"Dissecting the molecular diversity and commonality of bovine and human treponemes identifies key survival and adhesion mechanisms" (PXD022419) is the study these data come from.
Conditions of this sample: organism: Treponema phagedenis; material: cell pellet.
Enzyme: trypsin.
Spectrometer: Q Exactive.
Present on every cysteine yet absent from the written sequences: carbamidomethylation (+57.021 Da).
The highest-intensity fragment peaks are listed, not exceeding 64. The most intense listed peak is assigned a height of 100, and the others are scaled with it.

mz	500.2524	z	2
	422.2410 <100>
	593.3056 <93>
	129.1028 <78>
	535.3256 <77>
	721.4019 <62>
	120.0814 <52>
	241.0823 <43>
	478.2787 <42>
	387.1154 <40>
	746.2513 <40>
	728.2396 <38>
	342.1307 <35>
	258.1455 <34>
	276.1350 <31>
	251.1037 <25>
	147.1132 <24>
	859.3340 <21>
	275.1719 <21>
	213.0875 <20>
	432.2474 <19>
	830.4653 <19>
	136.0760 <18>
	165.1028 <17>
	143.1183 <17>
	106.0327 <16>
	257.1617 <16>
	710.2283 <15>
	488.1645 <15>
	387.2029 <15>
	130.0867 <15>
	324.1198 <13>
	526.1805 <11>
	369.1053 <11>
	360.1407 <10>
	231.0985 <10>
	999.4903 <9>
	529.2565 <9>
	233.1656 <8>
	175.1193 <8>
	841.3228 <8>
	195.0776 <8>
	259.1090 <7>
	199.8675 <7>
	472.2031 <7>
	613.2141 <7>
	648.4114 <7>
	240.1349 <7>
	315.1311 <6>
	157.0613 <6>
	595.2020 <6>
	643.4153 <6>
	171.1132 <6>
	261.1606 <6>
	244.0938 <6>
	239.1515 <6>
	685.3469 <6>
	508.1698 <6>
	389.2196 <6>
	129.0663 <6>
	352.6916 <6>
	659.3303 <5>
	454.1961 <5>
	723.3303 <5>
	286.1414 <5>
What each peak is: 175.12 = y1, 478.28 = y4, 593.31 = y5, 721.40 = y6, 352.69 = y6-NH3++, 251.10 = a2, 999.49 = prec, 120.08 = immonium F, 136.08 = immonium Y
Possible identities: {"DYKDFVGR": "75%", "MDFAFIQK": "10%"}
Precursor neutral mass: 998.490 Da